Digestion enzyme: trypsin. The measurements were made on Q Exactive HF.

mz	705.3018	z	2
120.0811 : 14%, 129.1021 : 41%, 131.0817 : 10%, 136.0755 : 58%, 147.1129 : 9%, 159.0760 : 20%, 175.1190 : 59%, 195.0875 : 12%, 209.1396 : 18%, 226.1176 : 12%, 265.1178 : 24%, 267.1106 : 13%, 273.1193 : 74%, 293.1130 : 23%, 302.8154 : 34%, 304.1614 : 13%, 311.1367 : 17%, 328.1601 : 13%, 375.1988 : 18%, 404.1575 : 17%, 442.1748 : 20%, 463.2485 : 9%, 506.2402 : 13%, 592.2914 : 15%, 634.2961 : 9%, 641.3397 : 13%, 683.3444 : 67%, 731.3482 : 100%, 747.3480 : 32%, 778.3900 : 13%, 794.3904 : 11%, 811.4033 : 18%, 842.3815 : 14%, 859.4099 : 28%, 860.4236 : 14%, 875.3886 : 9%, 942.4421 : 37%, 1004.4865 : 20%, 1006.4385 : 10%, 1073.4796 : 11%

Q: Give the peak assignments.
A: 175.12 is y1 +R, 304.16 is y2 +E, 375.20 is y3 +A, 506.24 is y4 +M, 634.30 is y5 +Q, 731.35 is y6 +P, 859.41 is y7 +Q, 1006.44 is y8 +M[Oxidation], 159.08 is b2 +TG, 273.12 is b3 +N, 404.16 is b4 +M, 842.38 is y7-NH3, 942.44 is y8-CH4SO, 1073.48 is y9-CH4SO, 131.08 is a2

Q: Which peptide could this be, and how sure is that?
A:
1) TGNMM[Oxidation]QPQMAER, probability 99%

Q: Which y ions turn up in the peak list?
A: y1, y2, y3, y4, y5, y6, y7 and y8.

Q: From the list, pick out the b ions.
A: b2, b3 and b4.